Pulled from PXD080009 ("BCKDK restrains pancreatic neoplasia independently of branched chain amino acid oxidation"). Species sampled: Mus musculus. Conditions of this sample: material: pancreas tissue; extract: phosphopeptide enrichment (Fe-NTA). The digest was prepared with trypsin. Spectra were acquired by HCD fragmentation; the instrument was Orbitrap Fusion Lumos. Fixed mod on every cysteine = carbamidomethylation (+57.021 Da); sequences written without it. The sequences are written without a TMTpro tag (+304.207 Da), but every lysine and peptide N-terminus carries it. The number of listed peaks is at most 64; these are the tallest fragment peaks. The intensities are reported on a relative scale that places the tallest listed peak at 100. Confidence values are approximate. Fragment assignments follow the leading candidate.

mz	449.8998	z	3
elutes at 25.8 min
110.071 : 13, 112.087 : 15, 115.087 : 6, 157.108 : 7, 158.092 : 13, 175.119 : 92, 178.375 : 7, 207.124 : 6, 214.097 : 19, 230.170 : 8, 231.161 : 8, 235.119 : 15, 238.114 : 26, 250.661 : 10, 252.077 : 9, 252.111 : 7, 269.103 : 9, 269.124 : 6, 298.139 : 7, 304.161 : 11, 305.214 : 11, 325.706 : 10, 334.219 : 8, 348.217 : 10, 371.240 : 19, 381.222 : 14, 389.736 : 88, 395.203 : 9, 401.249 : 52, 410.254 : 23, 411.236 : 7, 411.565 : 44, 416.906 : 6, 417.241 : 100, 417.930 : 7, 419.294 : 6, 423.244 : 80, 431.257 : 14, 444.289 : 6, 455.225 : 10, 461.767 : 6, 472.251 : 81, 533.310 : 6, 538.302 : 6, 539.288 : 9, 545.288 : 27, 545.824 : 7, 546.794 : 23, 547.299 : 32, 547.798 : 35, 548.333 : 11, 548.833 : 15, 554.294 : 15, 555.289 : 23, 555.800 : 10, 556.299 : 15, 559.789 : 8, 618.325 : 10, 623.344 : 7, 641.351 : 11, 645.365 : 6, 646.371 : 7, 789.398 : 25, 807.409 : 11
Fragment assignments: 175.119 -> y1 +R, 304.161 -> y2 +E, 472.251 -> y4 +PA, 231.161 -> b1²⁺ +R, 348.217 -> b3²⁺ +PH, 157.108 -> y1-H2O, 158.092 -> y1-NH3, 455.225 -> y4-NH3, 555.289 -> y5-H3PO4, 789.398 -> y7-H3PO4, 395.203 -> y7-H3PO4²⁺, 389.736 -> b4-H3PO4²⁺, 538.302 -> b7-H3PO4²⁺, 417.241 -> parent-H3PO4³⁺, 298.139 -> internal PAE, 110.071 -> immonium H, 112.087 -> immonium R-NH3, 305.214 -> cleaved tag
Assignment: RPHT[+79.9663]PAER
Match confidence: 0.99
Modifications: phosphorylation on T4
Monoisotopic mass: 1346.6781 Da
Precursor error: -0.4 ppm
Cleavages seen: 5 of 7
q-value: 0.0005
Species: Mus musculus
Order taken from the database: P2-H3, P5-A6